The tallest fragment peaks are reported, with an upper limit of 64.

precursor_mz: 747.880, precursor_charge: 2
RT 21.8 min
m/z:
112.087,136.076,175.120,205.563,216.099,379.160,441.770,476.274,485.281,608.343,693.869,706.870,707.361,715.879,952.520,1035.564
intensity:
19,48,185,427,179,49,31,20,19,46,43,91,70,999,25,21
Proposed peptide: TNYM(ox)STLSHLRR (very likely)
Mods: oxidation on M4 | Elemental formula: C62H103N21O20S | Bond coverage: 5 of 11 | Protein's organism: Pyrococcus furiosus | Precursor neutral mass: 1493.745 Da
Assignments: 715.879: prec-CH4SO²⁺; 175.120: y1; 216.099: b2; 379.160: b3; 136.076: Imm-Y; 441.770: y7²⁺; 112.087: Imm-R-NH3; 485.281: y8²⁺

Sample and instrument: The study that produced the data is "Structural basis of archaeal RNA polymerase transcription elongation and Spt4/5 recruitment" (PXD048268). The sample material stems from Pyrococcus furiosus. Sample conditions: material: His-tag affinity eluate from cell lysate; genotype: His-tagged rpoD (RNA polymerase subunit D); treatment: pulldown bait: His-tagged RNA polymerase; time: 12 hours growth; medium: half-strength SME with yeast extract, peptone, pyruvate; setting: 95 °C, anaerobic. Proteolysis was carried out with trypsin. The instrument was Q Exactive HF.